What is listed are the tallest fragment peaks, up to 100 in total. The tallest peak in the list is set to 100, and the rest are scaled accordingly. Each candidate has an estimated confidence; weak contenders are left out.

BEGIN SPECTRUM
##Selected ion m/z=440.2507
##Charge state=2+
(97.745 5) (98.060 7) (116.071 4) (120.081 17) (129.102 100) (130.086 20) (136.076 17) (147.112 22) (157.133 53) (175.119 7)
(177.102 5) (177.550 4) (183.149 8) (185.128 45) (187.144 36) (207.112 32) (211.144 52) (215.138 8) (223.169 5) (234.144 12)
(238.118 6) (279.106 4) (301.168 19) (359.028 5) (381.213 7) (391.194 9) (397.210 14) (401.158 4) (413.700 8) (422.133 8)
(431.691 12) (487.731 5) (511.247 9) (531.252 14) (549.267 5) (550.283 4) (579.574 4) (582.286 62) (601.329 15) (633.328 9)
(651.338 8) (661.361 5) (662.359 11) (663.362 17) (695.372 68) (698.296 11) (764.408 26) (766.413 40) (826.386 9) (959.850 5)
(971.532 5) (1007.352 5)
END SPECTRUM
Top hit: LAIANYSK [0.99]
Calculated monoisotopic mass: 878.4862 Da; Precursor error: +0.8 ppm; Share of listed intensity explained: 51%; From protein: CubicO group peptidase, beta-lactamase class C family (SAMN05444388_11120, A0A1M5T7T5); Location: 456-463; Protein's organism: Flavobacterium johnsoniae; Order not fixed by the main ion series: none
Assignments:
129.102  y1-H2O
130.086  y1-NH3
136.076  imm(Y)
147.112  y1
157.133  a2
185.128  b2
234.144  y2
397.210  y3
511.247  y4
582.286  y5
695.372  y6
766.413  y7

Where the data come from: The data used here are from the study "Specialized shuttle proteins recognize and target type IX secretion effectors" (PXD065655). The sample is from Flavobacterium johnsoniae. Sample conditions: strain: CJ1827 (streptomycin-resistant derivative of ATCC 17061); material: cell lysate; medium: Casitone Yeast Extract (CYE); extract: anti-GFP co-immunoprecipitation after DSSO cross-linking. The peptides result from digestion with trypsin. Spectra were acquired on Q Exactive Plus. The peak lists were processed by MaxQuant, which moves fragments of known charge to their 1+ m/z.